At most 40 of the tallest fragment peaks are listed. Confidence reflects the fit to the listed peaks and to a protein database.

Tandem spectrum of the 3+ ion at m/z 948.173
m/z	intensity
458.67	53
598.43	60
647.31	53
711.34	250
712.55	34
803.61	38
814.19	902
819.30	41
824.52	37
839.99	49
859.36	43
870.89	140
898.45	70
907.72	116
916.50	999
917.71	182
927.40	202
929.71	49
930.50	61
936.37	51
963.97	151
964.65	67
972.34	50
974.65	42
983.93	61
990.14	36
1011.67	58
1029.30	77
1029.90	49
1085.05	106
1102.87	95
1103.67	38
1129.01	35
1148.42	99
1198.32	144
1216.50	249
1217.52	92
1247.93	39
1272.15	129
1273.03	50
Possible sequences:
1. EGITFDDVLLIPGKSEVLPGDVNTGTR, probability 0.90
Mods: none | Theoretical neutral mass: 2841.4760 Da | Explained intensity: 67% | Bond coverage: 8 of 26 | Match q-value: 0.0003 | Protein: Inosine-5'-monophosphate dehydrogenase (guaB, A0A5D0WJG9) | Protein positions: 7-33
Ions assigned: y6 = 647.31 | y8 = 819.30 | y9 = 916.50 | y9++ = 458.67 | y10 = 1029.30 | y16++ = 814.19 | y17++ = 870.89 | y18++ = 927.40 | y24++ = 1272.15 | b11 = 1216.50 | b17++ = 907.72 | b18++ = 963.97 | y19-H2O++ = 974.65 | b8-H2O = 859.36 | b9-H2O = 972.34 | y22++ or b22++ = 1148.42 | b11 isotope = 1217.52

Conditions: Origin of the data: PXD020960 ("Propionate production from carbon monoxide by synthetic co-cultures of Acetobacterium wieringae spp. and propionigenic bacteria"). The study's record names Acetobacterium wieringae and Anaerotignum neopropionicum DSM 3847. Conditions of this sample: strain: Acetobacterium wieringae strain JM + Anaerotignum neopropionicum DSM 3847; material: cell pellet; treatment: carbon monoxide with 20 mM acetate; medium: basal medium with 1 mM formate, 0.1 g/L yeast extract, 20 mM acetate, CO/N2/CO2 (50:30:20) headspace; time: day 4; extract: SDS lysate, in-gel trypsin digest; fraction: gel slice 1. Protease for the digest: trypsin. Spectra from LTQ Orbitrap, fragmentation method CID. Fragment m/z values are accurate only to about 0.5.